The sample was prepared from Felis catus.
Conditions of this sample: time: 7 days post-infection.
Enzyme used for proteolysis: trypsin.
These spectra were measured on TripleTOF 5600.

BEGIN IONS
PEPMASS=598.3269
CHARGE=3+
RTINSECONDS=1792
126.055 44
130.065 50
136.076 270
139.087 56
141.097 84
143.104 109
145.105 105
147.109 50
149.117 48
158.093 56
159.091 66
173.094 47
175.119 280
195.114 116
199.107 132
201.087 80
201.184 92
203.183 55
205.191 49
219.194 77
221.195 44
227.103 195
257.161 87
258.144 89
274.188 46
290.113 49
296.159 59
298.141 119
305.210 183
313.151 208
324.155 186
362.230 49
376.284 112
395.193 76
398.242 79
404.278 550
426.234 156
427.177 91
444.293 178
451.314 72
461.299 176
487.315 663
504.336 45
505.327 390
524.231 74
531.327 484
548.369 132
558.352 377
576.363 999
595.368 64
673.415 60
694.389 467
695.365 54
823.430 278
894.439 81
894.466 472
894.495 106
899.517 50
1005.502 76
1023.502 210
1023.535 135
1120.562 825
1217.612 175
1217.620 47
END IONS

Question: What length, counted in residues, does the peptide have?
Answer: Residue count: 14.

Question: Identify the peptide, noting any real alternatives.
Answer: (+304.21)-VTAPPEAEYSGLVR
P(correct): 0.99
Not ruled out: none

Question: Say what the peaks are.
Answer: 175.12 is y(1); 274.19 is y(2); 444.29 is y(4); 531.33 is y(5); 694.39 is y(6); 823.43 is y(7); 894.47 is y(8); 1023.50 is y(9); 1120.56 is y(10); 1217.62 is y(11); 695.37 is y(13)²⁺; 404.28 is b(1); 505.33 is b(2); 576.36 is b(3); 673.42 is b(4); 899.52 is b(6); 158.09 is y(1)-NH3; 257.16 is y(2)-NH3; 1005.50 is y(9)-H2O; 487.32 is b(2)-H2O; 558.35 is b(3)-H2O; 376.28 is a(1); 548.37 is a(3); 173.09 is TA internal; 195.11 is PP internal; 199.11 is PE-CO internal; 201.09 is EA internal; 227.10 is PE internal; 258.14 is SGL internal; 298.14 is PEA internal; 324.16 is PPE internal; 395.19 is APPE internal; 136.08 is immonium Y; 305.21 is intact tag

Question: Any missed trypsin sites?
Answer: None were missed.

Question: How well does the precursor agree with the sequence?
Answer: A theoretical m/z of 598.3297 puts the error at -4.7 ppm.

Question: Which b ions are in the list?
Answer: b1, b2, b3, b4 and b6.

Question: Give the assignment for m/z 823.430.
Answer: It is y(7) at m/z 823.430: the last 7 residues (EYSGLVR), charge 1+.